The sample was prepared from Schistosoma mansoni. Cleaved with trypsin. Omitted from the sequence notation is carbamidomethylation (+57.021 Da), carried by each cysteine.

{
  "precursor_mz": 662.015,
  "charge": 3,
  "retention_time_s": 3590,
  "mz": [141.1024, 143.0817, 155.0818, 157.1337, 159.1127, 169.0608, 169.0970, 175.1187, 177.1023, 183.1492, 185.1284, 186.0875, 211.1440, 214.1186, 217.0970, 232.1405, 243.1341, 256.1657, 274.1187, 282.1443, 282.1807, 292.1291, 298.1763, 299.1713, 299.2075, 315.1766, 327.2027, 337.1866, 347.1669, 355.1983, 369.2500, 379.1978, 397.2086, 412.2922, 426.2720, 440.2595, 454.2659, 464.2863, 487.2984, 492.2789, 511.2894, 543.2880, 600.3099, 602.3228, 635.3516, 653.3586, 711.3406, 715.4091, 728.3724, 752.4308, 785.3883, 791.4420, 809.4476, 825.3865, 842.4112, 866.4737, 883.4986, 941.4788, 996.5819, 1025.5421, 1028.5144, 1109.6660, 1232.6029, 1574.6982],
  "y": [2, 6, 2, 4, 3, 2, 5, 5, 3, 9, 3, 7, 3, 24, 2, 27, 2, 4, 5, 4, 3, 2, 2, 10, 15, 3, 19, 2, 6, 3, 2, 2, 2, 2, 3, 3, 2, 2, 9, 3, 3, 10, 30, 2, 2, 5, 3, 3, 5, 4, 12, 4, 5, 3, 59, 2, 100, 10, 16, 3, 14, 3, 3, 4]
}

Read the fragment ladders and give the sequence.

The precursor ion at m/z 662.015 carries charge 3+, so its neutral mass is 1983.023 Da.

y ions: C-terminus first, starting mass water plus a proton (19.018):
y1 175.1187: +156.1009 = R
y2 232.1405: +57.0218 = G
y3 347.1669: +115.0264 = D
y5 543.2880: +196.1211 = a gap that may be P + V (this step gives no order)
y6 600.3099: +57.0219 = G
y7 728.3724: +128.0625 = Q
y8 785.3883: +57.0159 = G
y9 842.4112: +57.0229 = G
y10 941.4788: +99.0676 = V
y11 1028.5144: +87.0356 = S
y13 1232.6029: +204.0885 = a gap that may be F + G (this step gives no order)
Gap from the last y ion to MH+: 751.43 = an unread stretch

b series, N-terminal residue first, counted from a proton (1.007):
b2 186.0875: +185.0802 = a gap that may be A + N, or G + Q (this step gives no order)
b3 299.1713: +113.0838 = L/I
b? 653.3586: +354.1873 = an unread stretch
b? 752.4308: +99.0722 = V
b? 809.4476: +57.0168 = G

From b 809.4476, y 1028.5144 and the neutral mass: 147.08 = F

Combined: [185.0802 Da]L[354.1873 Da]VGFSVGGQG[196.1211 Da]DGR. These steps give only the mass of each gap. L stands for leucine or isoleucine, which have the same mass.

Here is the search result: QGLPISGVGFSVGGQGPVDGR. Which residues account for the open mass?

QG accounts for the 185.0802 gap (calc. 185.080).
PISG accounts for the 354.1873 gap (calc. 354.190).
PV accounts for the 196.1211 gap (calc. 196.121).
Peptide mass: 1983.017 Da (calculated).

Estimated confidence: 0.99
Identified fragments:
y9	842.41
y6	600.31
y2	232.14
internal-GVG	214.12
y11	1028.51
y8	785.39
y5	543.29
y10	941.48
b3	299.17
internal-LP-28	183.15
b2	186.09
y3	347.17
y7	728.37
y1	175.12
b7	653.36
internal-GFS-18	274.12
b9	809.45
b3-17	282.14
b8	752.43
b9-18	791.44
b11-18	1025.54
b5-17	492.28
y7-17	711.34
y13	1232.60
internal-LP	211.14
internal-PISG	355.20
y9-17	825.39
internal-PISGVG	511.29
b7-18	635.35
internal-PISGV	454.27
internal-PIS	298.18
internal-GFS	292.13
b4-17	379.20
internal-GP	155.08
b2-17	169.06